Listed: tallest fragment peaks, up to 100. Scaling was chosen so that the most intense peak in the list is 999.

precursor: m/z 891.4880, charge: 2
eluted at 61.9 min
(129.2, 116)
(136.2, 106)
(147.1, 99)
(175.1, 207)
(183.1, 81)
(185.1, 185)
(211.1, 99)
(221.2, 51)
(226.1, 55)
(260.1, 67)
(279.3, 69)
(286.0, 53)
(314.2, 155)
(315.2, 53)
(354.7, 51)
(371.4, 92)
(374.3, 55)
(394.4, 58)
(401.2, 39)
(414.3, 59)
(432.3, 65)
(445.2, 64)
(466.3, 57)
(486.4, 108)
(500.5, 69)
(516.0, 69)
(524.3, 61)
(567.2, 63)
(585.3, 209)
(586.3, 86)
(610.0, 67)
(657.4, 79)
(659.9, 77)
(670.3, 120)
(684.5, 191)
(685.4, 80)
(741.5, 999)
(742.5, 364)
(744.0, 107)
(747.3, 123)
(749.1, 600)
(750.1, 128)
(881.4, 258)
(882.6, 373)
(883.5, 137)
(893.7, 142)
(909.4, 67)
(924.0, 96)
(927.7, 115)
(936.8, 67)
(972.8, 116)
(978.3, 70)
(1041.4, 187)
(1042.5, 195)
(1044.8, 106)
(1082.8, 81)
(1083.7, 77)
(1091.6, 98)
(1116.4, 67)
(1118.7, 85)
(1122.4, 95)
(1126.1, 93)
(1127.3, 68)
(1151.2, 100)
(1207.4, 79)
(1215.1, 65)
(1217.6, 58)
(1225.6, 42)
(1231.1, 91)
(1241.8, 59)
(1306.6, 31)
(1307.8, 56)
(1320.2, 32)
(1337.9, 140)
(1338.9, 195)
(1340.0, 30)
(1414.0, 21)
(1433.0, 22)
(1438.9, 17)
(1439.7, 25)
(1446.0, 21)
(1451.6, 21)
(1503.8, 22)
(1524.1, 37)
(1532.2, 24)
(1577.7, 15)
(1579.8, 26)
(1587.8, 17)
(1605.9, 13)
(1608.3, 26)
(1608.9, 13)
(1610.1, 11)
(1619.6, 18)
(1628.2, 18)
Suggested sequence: VADWLVQNDPSLLRR
Chance of being right: 98%
Also possible: none
Elemental formula: C79H128N24O23
Monoisotopic mass: 1780.9584 Da
Explained intensity: 41%
From protein: Centrosomal protein of 170 kDa protein B (Cep170b, Q80U49)
Location: 314-328
Species: Mus musculus
Residues the ladder does not order: V1-D3, W4-L5, Q7-D9, P10-S11
Marked peaks: y1 175.1; y2-NH3 314.2; b5-H2O 567.2; b5 585.3; b5 M+1 586.3; b6 684.5; b6 M+1 685.4; y6 741.5; y6 M+1 742.5; y12^2 749.1; precursor-H2O^2 882.6; b8-NH3 909.4; b9 1041.4; b11 1225.6; b12 1338.9; b12 M+1 1340.0; b13 1451.6; a14 1579.8

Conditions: Sample origin: Mus musculus. Recorded for this sample: strain: Swiss; material: brain synaptic membrane fraction; time: postnatal day 15; extract: immunoprecipitation, on-bead tryptic digest. The peptides result from digestion with trypsin. The peptide ions were fragmented by HCD; the mass spectrometer was Orbitrap Fusion Lumos. Fragment m/z values are accurate only to about 0.5.